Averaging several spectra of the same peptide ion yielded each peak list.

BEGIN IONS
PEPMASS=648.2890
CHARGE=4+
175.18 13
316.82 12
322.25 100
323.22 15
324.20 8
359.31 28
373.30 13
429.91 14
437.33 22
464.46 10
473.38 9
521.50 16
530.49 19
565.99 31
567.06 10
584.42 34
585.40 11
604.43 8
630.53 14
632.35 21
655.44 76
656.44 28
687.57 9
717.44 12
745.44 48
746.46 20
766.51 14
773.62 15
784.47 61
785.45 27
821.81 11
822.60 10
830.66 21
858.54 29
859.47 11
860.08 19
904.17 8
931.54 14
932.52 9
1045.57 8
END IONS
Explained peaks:
  175.18 y1+ +R
  322.25 y2+ +F
  437.33 y3+ +D
  584.42 y4+ +F
  655.44 y5+ +A
  784.47 y6+ +E
  931.54 y7+ +F
  1045.57 y8+ +N
  632.35 b6+
  316.82 b6++
  745.44 b7+ +I
  373.30 b7++
  858.54 b8+ +I
  429.91 b8++
  473.38 b9++ +S
  530.49 b10++ +N
  565.99 b11++ +A
  630.53 b12++ +E
  687.57 b13++ +N
  773.62 b15++ +GD
  830.66 b16++ +N
  904.17 b17++ +F
  717.44 a7+
  766.51 y13++ or y6-H2O+
  585.40 y4+ 13C
  656.44 y5+ 13C
  746.46 b7+ 13C
  785.45 y6+ 13C
  859.47 b8+ 13C
  932.52 y7+ 13C
Proposed sequence: DAHHNGIISNAENGDNFEAFDFR (very strong)
PTMs: none
Elemental formula: C111H156N34O39
Monoisotopic mass: 2589.1269 Da
Intensity explained: 84%
Order not fixed by the main ion series: D1-G6, G14-D15

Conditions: Sample origin: Zea mays. Fragmentation: HCD. Fragment masses are of low resolution, good to about 0.5 m/z.